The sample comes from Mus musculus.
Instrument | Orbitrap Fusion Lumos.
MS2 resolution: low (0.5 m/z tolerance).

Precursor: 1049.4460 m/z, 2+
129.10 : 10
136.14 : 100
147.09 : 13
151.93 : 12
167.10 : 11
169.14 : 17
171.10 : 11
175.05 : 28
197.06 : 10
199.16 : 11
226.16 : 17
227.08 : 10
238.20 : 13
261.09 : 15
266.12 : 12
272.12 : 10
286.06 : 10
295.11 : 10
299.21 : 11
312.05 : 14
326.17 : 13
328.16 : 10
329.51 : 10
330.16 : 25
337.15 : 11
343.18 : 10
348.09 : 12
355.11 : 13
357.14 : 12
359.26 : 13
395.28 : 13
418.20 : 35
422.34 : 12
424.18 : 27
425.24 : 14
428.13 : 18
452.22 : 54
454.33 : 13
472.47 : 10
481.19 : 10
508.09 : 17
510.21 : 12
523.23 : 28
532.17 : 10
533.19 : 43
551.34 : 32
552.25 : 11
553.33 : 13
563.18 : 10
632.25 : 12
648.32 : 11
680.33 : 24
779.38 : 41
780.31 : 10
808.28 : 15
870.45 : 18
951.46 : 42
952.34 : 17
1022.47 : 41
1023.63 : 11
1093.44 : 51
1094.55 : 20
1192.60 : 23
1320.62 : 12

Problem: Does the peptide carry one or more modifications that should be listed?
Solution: Affirmative: acetylation on the N-terminus and phosphorylation on S4.

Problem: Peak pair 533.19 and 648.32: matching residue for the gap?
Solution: Here the gap is 115.13, a match for aspartate (D) with its residue mass of 115.03.

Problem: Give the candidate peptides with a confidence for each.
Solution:
1. (+42.01)-SGVS(+79.97)PVEQVAAGDMDDTAAR | strong

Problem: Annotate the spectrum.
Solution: b5-H3PO4 (452.22), y11 (1093.44), y5 (533.19), y9 (951.46), y10 (1022.47), y7 (779.38), y4 (418.20), b6-H3PO4 (551.34), y1 (175.05), b7-H3PO4 (680.33), y12 (1192.60), y11 M+1 (1094.55), y9 M+1 (952.34), b2-H2O (169.14), b8-H3PO4 (808.28), b4-H3PO4 (355.11), y13 (1320.62), y3-H2O (299.21), y10 M+1 (1023.63), y6 (648.32), b6-H3PO4 M+1 (552.25), y7 M+1 (780.31), b5-H2O (532.17), b3 (286.06)

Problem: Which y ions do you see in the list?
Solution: y1, y4, y5, y6, y7, y9, y10, y11, y12 and y13.

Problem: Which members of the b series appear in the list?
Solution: b3.